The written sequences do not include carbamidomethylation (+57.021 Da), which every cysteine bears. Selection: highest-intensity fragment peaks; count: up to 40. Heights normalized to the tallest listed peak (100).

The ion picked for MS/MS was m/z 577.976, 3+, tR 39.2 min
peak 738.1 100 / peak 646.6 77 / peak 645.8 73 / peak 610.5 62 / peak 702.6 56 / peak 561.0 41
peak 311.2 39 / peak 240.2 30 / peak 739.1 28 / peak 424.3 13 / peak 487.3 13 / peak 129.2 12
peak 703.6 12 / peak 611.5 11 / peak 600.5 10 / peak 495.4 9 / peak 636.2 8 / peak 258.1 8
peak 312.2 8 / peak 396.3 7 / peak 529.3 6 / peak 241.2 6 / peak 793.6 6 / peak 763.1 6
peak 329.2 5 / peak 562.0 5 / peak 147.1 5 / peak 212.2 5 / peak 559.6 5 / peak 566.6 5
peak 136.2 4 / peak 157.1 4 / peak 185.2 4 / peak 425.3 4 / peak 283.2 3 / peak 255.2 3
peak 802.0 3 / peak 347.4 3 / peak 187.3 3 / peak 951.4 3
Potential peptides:
- EQALAVSRNYLSQPR (almost certain, 99%)
Molecular formula: C74H122N24O24; Theoretical neutral mass: 1730.9064 Da; Bond coverage: 8 of 14; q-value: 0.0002
Assigned peaks: {"y_13²⁺": 738.1, "y_11²⁺": 645.8, "y_10²⁺": 610.5, "y_12²⁺": 702.6, "y_9²⁺": 561.0, "b_3-H2O": 311.2, "b_2-H2O": 240.2, "b_4-H2O": 424.3, "y_4": 487.3, "y_5": 600.5, "b_5-H2O": 495.4, "b_2": 258.1, "b_3": 329.2, "immonium Y": 136.2, "y_1-H2O": 157.1, "y_2-NH3": 255.2, "y_14²⁺": 802.0}

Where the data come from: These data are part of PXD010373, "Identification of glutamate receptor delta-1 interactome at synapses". Sample species: Mus musculus. Proteolysis: trypsin. Instrument and fragmentation method: Orbitrap Fusion Lumos, HCD. Fragment tolerance: 0.5 m/z.